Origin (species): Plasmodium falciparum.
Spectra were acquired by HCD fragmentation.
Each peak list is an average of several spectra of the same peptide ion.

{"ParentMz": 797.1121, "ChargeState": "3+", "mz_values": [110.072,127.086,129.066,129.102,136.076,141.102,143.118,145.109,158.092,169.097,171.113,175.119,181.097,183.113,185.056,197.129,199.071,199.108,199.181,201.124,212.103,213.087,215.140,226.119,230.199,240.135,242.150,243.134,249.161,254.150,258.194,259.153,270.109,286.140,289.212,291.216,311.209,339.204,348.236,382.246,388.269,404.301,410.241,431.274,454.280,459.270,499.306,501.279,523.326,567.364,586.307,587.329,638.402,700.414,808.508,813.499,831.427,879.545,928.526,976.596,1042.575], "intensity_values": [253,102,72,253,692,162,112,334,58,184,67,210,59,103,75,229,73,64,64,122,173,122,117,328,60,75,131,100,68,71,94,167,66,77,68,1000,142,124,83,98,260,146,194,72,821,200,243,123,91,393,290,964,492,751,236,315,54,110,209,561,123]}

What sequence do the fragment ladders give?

The neutral mass of the precursor (m/z 797.1121, 3+) is 2388.314 Da.

From a start of water plus a proton (19.018), the y ions read from the C-terminal end:
y1 291.216: +272.198 = K(+144.10)
y2 454.280: +163.064 = Y
y3 567.364: +113.084 = L/I
y4 638.402: +71.038 = A
y6 808.508: +170.106 = a gap (could be A + V, or G + L/I, in either order)
y7 879.545: +71.037 = A
y8 976.596: +97.051 = P
End of the y ladder to MH+: 1412.73 = unidentified residues

Beginning at a proton (1.007), read the b ions from the N-terminus:
b1 259.153: +258.146 = N with the terminal +144.10
b3 459.270: +200.117 = a gap (could be L/I + S, or T + V, in either order)
b4 587.329: +128.059 = Q
b5 700.414: +113.085 = L/I
b6 813.499: +113.085 = L/I
b7 928.526: +115.027 = D
b8 1042.575: +114.049 = N

The complement of y 976.596 lies 371.16 from b 1042.575: unidentified residues

So far the sequence reads (itraq4)-N[gap 200.117]QLLDN[gap 371.16]PA[gap 170.106]ALYK(itraq4), with masses in place of the unread parts. L stands for leucine or isoleucine, which have the same mass.

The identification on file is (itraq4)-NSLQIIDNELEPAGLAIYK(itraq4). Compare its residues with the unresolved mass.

Gap 200.117 -> SL (200.116)
Gap 371.16 -> ELE (371.169)
Gap 170.106 -> GL (170.106)
The whole peptide comes to 2388.314 Da, against 2388.314 measured.

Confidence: near certain, 99%
Identified fragments: int. AG at 129.066 | Y immonium at 136.076 | int. PA-CO at 141.102 | int. GL-CO at 143.118 | whole tag at 145.109 | int. PA at 169.097 | int. GL at 171.113 | int. SL-H2O at 183.113 | int. SL at 201.124 | int. EL-CO at 215.140 | int. PAG at 226.119 | int. LQ at 242.150 | int. EL at 243.134 | b1 at 259.153 | y1 at 291.216 | int. PAGL at 339.204 | int. PAGLA at 410.241 | a3 at 431.274 | y2 at 454.280 | b3 at 459.270 | int. PAGLAI at 523.326 | y3 at 567.364 | b4 at 587.329 | y4 at 638.402 | b5 at 700.414 | y6 at 808.508 | b6 at 813.499 | y7 at 879.545 | b7 at 928.526 | y8 at 976.596 | b8 at 1042.575